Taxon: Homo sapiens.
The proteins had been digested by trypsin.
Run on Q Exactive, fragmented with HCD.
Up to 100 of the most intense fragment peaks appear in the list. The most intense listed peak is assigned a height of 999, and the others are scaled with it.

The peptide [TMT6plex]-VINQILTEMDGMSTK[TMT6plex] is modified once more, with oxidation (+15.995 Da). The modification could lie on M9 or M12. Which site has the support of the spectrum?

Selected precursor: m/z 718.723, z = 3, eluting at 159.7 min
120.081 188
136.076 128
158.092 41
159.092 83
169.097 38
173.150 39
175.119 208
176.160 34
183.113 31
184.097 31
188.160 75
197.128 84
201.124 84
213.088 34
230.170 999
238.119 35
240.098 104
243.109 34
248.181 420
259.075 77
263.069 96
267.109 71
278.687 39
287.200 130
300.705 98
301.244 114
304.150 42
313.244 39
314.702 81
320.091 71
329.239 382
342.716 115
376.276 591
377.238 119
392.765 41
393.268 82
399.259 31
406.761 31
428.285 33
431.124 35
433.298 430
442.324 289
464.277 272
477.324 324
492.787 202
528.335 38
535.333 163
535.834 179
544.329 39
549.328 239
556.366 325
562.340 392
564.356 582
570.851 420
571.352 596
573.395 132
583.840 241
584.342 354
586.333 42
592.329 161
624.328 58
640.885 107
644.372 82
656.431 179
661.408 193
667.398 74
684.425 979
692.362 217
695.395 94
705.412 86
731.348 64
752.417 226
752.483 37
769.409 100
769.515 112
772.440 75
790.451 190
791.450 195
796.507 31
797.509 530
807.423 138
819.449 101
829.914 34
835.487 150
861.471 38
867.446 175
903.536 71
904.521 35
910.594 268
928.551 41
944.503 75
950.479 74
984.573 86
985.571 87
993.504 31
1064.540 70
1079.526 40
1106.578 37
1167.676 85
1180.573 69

y4 at 695.395, y5 at 752.417 and y6 at 867.446 will fit M9 but will not fit M12. The modification lies on M9, hence [TMT6plex]-VINQILTEM[Oxidation]DGMSTK[TMT6plex].

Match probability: 99%
Ion assignments: 376.276 is y1 | 477.324 is y2 | 564.356 is y3 | 695.395 is y4 | 752.417 is y5 | 867.446 is y6 | 329.239 is b1 | 442.324 is b2 | 556.366 is b3 | 684.425 is b4 | 797.509 is b5 | 910.594 is b6 | 950.479 is y7-CH4SO | 1079.526 is y8-CH4SO | 1180.573 is y9-CH4SO | 667.398 is b4-NH3 | 301.244 is a1 | 656.431 is a4 | 769.515 is a5 | 320.091 is internal-M[Oxidation]DG | 230.170 is whole tag